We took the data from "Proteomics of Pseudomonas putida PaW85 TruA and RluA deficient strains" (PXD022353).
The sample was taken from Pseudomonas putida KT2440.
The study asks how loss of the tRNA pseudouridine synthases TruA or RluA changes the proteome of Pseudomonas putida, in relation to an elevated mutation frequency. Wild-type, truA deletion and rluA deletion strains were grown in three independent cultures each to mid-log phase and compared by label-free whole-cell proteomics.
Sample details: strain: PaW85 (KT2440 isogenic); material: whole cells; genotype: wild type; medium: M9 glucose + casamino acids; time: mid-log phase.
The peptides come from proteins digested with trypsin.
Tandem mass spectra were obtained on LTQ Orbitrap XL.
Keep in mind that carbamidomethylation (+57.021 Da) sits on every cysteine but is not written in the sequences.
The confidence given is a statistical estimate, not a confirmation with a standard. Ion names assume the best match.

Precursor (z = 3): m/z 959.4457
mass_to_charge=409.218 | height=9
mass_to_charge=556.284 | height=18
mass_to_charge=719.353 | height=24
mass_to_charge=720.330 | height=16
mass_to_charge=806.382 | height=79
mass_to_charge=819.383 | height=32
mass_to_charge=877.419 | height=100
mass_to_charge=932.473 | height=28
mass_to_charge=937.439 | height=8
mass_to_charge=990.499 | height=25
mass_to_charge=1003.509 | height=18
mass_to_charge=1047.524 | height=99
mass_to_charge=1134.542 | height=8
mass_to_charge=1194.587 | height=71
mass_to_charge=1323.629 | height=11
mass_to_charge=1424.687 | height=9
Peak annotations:
- y(3), 409.218
- y(4), 556.284
- y(5), 719.353
- y(6), 806.382
- y(7), 877.419
- y(8), 990.499
- y(9), 1047.524
- y(10), 1194.587
- y(11), 1323.629
- y(12), 1424.687
Ranking: {"FKDEADVIAM[Oxidation]SNDTEFGLASYFYAR": "90%"}
Modified residues: oxidation on M10
Formula: C129H186N30O43S
Calculated mass: 2875.3011 Da
Matched intensity: 80%
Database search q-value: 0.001
Source protein: Succinate-semialdehyde dehydrogenase I (BGP82_27680, A0A2S3WK83)
Species: Pseudomonas putida
Observed mass: 2875.315 Da